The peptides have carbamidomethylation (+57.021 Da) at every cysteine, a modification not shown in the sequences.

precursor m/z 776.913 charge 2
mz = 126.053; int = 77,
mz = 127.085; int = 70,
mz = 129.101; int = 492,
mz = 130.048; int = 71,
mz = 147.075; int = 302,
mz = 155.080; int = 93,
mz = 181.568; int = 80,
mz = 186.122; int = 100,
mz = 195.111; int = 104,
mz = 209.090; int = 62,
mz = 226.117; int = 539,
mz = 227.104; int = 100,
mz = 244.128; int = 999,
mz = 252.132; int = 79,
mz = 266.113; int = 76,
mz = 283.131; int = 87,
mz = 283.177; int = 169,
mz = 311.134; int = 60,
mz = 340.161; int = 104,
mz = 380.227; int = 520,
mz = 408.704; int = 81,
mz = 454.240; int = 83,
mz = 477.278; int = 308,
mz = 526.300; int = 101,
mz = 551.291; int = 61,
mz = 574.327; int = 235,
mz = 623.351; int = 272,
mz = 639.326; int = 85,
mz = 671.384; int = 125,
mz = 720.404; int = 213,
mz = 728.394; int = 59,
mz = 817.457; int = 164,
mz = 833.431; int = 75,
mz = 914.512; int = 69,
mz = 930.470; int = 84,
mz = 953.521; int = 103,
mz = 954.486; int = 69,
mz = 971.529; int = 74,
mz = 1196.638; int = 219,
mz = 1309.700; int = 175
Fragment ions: 147.075 is y(1); 244.128 is y(2); 526.300 is y(5); 623.351 is y(6); 720.404 is y(7); 817.457 is y(8); 914.512 is y(9); 971.529 is y(10); 1196.638 is y(12); 454.240 is b(5); 639.326 is b(7); 833.431 is b(9); 930.470 is b(10); 1309.700 is b(14); 130.048 is y(1)-NH3; 226.117 is y(2)-H2O; 227.104 is y(2)-NH3; 340.161 is b(4)-NH3; 408.704 is b(9)-NH3++; 127.085 is internal GP-CO; 155.080 is internal GP; 186.122 is internal GK; 195.111 is internal PP; 252.132 is internal GPP; 283.177 is internal PGK; 380.227 is internal PPGK
Proposed sequence: GGNKPQGPPPPPGKPQ
How sure: secure, 99%
Other contenders: n/a
Molecular formula: C69H109N21O20; Monoisotopic mass: 1551.8158 Da; Intensity explained: 72%; Cleavages seen: 10 of 15; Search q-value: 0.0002; Measured neutral mass: 1551.811 Da

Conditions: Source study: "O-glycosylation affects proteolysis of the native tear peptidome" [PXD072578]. The sample was prepared from Homo sapiens. Sample conditions: material: tear fluid; extract: endogenous peptides (10 kDa filtrate). Protease digestion: not performed. The instrument was Orbitrap Eclipse, and the fragmentation method was HCD.